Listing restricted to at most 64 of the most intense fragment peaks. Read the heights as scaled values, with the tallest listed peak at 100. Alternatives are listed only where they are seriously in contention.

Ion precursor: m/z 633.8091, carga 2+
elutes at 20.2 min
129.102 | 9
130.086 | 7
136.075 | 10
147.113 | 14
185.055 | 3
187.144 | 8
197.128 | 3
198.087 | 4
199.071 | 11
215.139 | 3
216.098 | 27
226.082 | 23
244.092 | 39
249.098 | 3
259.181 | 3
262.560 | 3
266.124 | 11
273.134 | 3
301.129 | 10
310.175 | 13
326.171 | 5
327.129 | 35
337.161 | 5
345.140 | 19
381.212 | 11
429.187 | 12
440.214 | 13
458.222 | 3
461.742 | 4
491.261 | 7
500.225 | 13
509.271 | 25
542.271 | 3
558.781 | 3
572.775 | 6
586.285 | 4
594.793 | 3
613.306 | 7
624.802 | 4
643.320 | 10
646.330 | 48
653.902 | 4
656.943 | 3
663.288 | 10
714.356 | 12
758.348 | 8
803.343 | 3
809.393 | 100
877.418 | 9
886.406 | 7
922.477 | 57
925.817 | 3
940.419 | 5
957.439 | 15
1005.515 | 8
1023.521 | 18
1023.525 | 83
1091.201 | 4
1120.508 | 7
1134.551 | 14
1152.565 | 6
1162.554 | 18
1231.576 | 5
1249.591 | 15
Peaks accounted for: 809.393: y6, 1023.525: y8, 922.477: y7, 646.330: y5, 244.092: b2, 327.129: b3-H2O, 216.098: a2, 509.271: y4, 226.082: b2-H2O, 345.140: b3, 957.439: b8, 147.113: y1, 1134.551: y9-H2O, 500.225: internal-YHQA, 440.214: b4-H2O, 310.175: y2, 429.187: internal-YHQ, 266.124: internal-HQ, 381.212: y3, 136.075: immonium Y, 301.129: internal-YH, 129.102: y1-H2O, 187.144: internal-TI-CO, 1005.515: y8-H2O, 758.348: b6, 130.086: y1-NH3, 886.406: b7, 491.261: y4-H2O, 1120.508: b9, 1152.565: y9, 940.419: b8-NH3, 337.161: internal-HQA, 624.802: precursor-H2O²⁺, 461.742: y7²⁺, 273.134: internal-YH-CO, 542.271: internal-IYHQ, 215.139: internal-TI, 458.222: b4, 197.128: internal-TI-H2O
Peptide matches:
1. NETIYHQAYK (99%)
Modifications: none
Formula: C57H83N15O18
Monoisotopic mass: 1265.6041 Da
Share of listed intensity explained: 81%
Observed mass: 1265.604 Da

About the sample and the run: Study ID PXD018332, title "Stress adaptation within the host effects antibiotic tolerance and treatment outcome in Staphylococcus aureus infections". Species sampled: Staphylococcus aureus. Experimental condition: extract: insoluble protein fraction, trypsin digest. The enzyme used for digestion was trypsin. Recorded on Q Exactive.